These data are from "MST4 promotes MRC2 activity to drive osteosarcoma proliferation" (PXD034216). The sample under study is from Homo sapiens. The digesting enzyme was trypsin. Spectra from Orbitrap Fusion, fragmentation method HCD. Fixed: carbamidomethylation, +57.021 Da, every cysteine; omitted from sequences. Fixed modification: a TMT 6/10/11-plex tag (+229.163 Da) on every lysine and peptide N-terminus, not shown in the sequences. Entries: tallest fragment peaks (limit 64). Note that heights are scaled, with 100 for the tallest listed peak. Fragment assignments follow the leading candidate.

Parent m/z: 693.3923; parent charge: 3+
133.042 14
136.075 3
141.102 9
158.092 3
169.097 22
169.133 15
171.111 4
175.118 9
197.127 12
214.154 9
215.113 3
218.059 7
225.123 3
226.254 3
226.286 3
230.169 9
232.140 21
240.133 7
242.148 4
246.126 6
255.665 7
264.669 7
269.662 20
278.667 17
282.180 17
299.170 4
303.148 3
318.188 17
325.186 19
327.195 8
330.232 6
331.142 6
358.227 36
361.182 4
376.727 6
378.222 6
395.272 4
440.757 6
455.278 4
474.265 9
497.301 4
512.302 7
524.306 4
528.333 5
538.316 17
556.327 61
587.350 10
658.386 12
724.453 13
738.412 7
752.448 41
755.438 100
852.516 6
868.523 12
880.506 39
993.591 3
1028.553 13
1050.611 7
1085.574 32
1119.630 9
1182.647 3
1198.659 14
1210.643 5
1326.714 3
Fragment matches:
- 175.12: y1 +R
- 232.14: y2 +G
- 361.18: y3 +E
- 474.27: y4 +L
- 587.35: y5 +I
- 658.39: y6 +A
- 755.44: y7 +P
- 378.22: y7++
- 868.52: y8 +I
- 1028.55: y9 +C
- 1085.57: y10 +G
- 1198.66: y11 +L
- 1326.71: y12 +Q
- 358.23: b1 +Q
- 455.28: b2 +P
- 556.33: b3 +T
- 752.45: b5 +PV
- 880.51: b6 +Q
- 993.59: b7 +L
- 1050.61: b8 +G
- 1210.64: b9 +C
- 158.09: y1-NH3
- 215.11: y2-NH3
- 738.41: y7-NH3
- 538.32: b3-H2O
- 330.23: a1
- 528.33: a3
- 724.45: a5
- 852.52: a6
- 1182.65: a9
- 141.10: internal-PA-CO
- 169.10: internal-PA
- 169.13: internal-PV-CO
- 171.11: internal-LG
- 197.13: internal-PV
- 214.15: internal-QL-CO
- 218.06: internal-GC
- 242.15: internal-QL
- 282.18: internal-IPA
- 299.17: internal-QLG
- 325.19: internal-PVQ
- 331.14: internal-LGC
- 524.31: internal-PAILE
- 133.04: imm(C(cam))
- 230.17: tag ion
Proposed peptide: QPTPVQLGCIPAILEGR
How sure: 99%
Lower-ranked matches: none close
Modified residues: only the fixed ones
Molecular formula: C89[13C]4H157N24[15N]O26S
Calculated monoisotopic mass: 2077.1557 Da
Intensity explained: 83%
Protein: Probable ATP-dependent RNA helicase DDX49 (DDX49, Q9Y6V7)
Organism: Homo sapiens
Order not shown by the fragments: P4-V5